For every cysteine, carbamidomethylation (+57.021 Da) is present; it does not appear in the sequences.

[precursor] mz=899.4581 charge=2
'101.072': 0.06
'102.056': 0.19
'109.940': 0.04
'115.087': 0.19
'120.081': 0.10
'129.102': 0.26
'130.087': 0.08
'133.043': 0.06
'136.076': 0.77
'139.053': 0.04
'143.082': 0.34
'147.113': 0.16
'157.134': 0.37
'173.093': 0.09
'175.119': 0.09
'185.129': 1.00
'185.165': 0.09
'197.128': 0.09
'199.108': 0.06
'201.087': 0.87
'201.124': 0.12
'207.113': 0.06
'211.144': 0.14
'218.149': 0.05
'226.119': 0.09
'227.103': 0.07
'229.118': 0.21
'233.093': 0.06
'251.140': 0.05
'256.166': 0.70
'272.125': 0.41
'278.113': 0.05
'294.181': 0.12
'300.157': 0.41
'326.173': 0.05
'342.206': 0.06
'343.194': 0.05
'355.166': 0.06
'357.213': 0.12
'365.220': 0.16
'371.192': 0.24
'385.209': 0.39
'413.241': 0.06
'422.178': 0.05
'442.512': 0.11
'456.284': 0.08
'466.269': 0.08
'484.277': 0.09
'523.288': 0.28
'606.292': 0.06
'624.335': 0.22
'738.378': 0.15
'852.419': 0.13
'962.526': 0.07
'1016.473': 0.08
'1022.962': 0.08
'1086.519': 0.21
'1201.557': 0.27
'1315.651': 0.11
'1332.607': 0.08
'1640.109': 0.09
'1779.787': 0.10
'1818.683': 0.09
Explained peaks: {"147.113": "y1 +K", "294.181": "y2 +F", "365.220": "y3 +A", "466.269": "y4 +T", "523.288": "y5 +G", "624.335": "y6 +T", "738.378": "y7 +N", "852.419": "y8 +N", "1086.519": "y10 +AY", "1201.557": "y11 +D", "185.129": "b2 +LA", "256.166": "b3 +A", "385.209": "b4 +E", "484.277": "b5 +V", "129.102": "y1-H2O", "130.087": "y1-NH3", "157.134": "a2", "357.213": "a4", "456.284": "a5", "115.087": "internal AA-CO", "143.082": "internal AA", "173.093": "internal TA", "201.087": "internal AE", "201.124": "internal EV-CO", "229.118": "internal EV", "272.125": "internal AAE", "278.113": "internal YN", "300.157": "internal AEV", "371.192": "internal AAEV", "413.241": "internal AEVI", "102.056": "immonium E", "120.081": "immonium F", "136.076": "immonium Y"}
Best candidate: LAAEVIDAYNNTGTAFK (99%)
Molecular formula: C80H124N20O27
Calculated monoisotopic mass: 1796.8945 Da
Error: +4.0 ppm
Matched intensity: 80%
Bonds covered: 14 of 16
Source protein: Small ribosomal subunit protein uS7 (rpsG, A0AA87NQS2)
Position in protein: 120-136
Order not fixed by the main ion series: L1-A2, A8-Y9

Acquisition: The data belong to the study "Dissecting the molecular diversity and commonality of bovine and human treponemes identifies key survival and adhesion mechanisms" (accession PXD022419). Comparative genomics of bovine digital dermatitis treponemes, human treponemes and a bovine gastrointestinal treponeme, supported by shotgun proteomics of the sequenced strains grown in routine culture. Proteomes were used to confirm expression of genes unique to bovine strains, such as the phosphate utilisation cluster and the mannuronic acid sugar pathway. Protease for the digest: trypsin. The peptides were measured on Q Exactive.